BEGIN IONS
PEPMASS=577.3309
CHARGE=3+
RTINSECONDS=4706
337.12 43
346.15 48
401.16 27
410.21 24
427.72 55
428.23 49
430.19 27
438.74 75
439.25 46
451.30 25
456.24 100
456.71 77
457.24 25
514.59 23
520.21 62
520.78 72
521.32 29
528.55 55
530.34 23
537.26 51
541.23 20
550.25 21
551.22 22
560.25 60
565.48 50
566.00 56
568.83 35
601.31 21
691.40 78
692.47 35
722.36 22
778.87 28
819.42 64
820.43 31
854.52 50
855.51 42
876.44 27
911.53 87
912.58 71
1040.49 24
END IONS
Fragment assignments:
  401.16 y3 +LLR
  530.34 y4 +E
  854.52 y7 +PNL
  427.72 y7²⁺
  911.53 y8 +G
  456.24 y8²⁺
  520.78 y9²⁺ +Q
  691.40 b4
  819.42 b5 +Q
  410.21 b5²⁺
  876.44 b6 +G
  438.74 b6²⁺
  601.31 b9²⁺ +PNL
  722.36 b11²⁺ +EL
  778.87 b12²⁺ +L
  550.25 a3
  692.47 b4 isotope
  820.43 b5 isotope
Best match: [TMTpro]-DGTLQGPNLELLR [probable]
PTMs: a TMTpro tag on the N-terminus | Formula: C69[13C]7H129N19[15N]2O24 | Calculated mass: 1728.9695 Da | Error: +0.8 ppm | Matched intensity: 47% | Backbone bonds with an ion: 7 of 12 | Source protein: Phosphoribosyl isomerase A (priA, A0A291Q6C7) | Residues: 171-183 | Organism: Streptomyces formicae | Precursor neutral mass: 1728.971 Da | Stretches of unproven order: D1-L4, P7-L9

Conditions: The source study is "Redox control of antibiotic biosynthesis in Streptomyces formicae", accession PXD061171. Origin (species): Streptomyces formicae. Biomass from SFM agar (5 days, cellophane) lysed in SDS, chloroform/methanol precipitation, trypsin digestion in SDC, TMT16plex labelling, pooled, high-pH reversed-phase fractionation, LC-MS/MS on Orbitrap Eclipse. Conditions of this sample: material: whole-cell biomass; medium: SFM agar; time: 5 days growth. For digestion, trypsin was used. Fragmentation was carried out by CID, with Orbitrap Eclipse as the instrument. MS2 resolution: low (0.5 m/z tolerance).